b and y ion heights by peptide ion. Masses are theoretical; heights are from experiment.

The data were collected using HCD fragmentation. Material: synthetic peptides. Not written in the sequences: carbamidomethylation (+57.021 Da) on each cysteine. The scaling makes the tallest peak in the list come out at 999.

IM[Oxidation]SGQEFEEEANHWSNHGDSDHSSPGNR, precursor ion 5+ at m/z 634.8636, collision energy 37
175.12	270	y1
222.12	140	y4²⁺
261.13	330	b2
289.16	20	y2
346.18	120	y3
348.16	60	b3
377.68	170	y7²⁺
405.18	100	b4
435.20	30	y8²⁺
443.24	999	y4
478.71	100	y9²⁺
530.27	569	y5
533.24	160	b5
551.56	30	y15³⁺
564.74	220	y11²⁺
597.25	110	y16³⁺
617.30	819	y6
633.27	210	y12²⁺
658.94	50	y18³⁺
662.28	250	b6
690.29	140	y13²⁺
701.96	30	y19³⁺
733.80	220	y14²⁺
738.96	40	b19³⁺
744.97	60	y20³⁺
754.36	529	y7
787.99	50	y21³⁺
826.84	180	y15²⁺
837.01	20	y22³⁺
869.39	90	y8
895.37	100	y16²⁺
896.37	70	b15²⁺
938.39	60	b8
952.39	40	y17²⁺
953.39	30	b16²⁺
956.42	170	y9
987.91	30	y18²⁺
1052.43	40	y19²⁺
1071.44	70	y10
1107.94	20	b19²⁺
1128.47	210	y11
1265.53	40	y12
1379.57	20	y13
1466.60	50	y14

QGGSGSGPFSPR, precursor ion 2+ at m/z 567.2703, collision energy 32
175.12	80	y1
186.09	140	b2
243.11	70	b3
272.17	549	y2
330.14	40	b4
330.68	60	y6²⁺
359.20	480	y3
374.19	20	y7²⁺
446.22	10	y9²⁺
506.27	140	y4
603.32	729	y5
660.35	999	y6
747.38	519	y7
804.40	609	y8
891.43	220	y9
948.45	390	y10
959.42	10	b11
1005.47	320	y11

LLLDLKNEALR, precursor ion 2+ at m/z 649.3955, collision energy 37
175.12	410	y1
227.18	719	b2
288.20	70	y2
340.26	40	b3
359.24	200	y3
365.71	160	y6²⁺
422.26	200	y7²⁺
455.29	130	b4
470.28	20	b8²⁺
479.77	180	y8²⁺
488.28	160	y4
536.31	250	y9²⁺
592.85	140	y10²⁺
602.33	869	y5
730.42	779	y6
843.50	759	y7
958.53	999	y8
1071.62	849	y9
1184.70	80	y10